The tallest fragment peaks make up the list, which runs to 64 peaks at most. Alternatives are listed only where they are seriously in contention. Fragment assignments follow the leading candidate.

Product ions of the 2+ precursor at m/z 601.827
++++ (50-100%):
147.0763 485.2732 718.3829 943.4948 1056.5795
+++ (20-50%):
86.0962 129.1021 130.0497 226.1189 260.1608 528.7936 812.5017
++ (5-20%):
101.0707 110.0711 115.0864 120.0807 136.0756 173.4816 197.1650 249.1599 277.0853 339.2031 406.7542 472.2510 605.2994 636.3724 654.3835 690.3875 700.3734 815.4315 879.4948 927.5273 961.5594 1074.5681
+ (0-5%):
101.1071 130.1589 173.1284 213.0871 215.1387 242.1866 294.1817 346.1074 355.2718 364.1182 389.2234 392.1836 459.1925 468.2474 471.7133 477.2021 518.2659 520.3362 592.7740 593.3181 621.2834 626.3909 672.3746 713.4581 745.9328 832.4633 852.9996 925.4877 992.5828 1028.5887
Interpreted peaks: b6 718.38 | y1 147.08 | b8 943.49 | b9 1056.58 | y4 485.27 | y2 260.16 | imm(L/I) 86.10 | y1-17 130.05 | PQ internal 226.12 | b9^2+ 528.79 | b6-18 700.37 | a6 690.39 | b5 605.30 | LPQ internal 339.20 | b6-64 654.38 | b8-64 879.49 | b8^2+ 472.25 | M(+15.99)E internal 277.09 | imm(Q) 101.07 | b7 815.43 | b9-64 992.58 | IM(+15.99)ES internal 477.20 | b2 242.19 | b8-18 925.49 | M(+15.99)ES-18 internal 346.11 | b4 518.27 | M(+15.99)ES internal 364.12 | b3 389.22 | p-17^2+ 593.32 | a9 1028.59 | y4-17 468.25 | a1 101.11
Ranking:
1) KIM(+15.99)ESLPQIQ, probability 99%
PTMs: oxidation on M3 | Molecular formula: C52H91N13O17S | Protein match: Nesprin-2 (SYNE2, Q8WXH0) | Precursor neutral mass: 1201.639 Da | Residues whose order the peaks leave open: K1-I2

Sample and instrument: Sample: Homo sapiens. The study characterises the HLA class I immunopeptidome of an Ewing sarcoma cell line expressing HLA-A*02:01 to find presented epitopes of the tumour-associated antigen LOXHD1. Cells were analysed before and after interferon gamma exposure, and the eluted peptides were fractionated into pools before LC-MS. Recorded for this sample: run type: fraction series; strain: SK-N-MC expressing HLA-A*02:01; material: cells; health: Ewing sarcoma; treatment: interferon gamma; dose: 100 IU/mL; time: 24 h; extract: HLA class I peptides (bb7.2 immunoprecipitation); fraction: 9. Enzyme field: none; sample not digested. Measured on Orbitrap Fusion (HCD).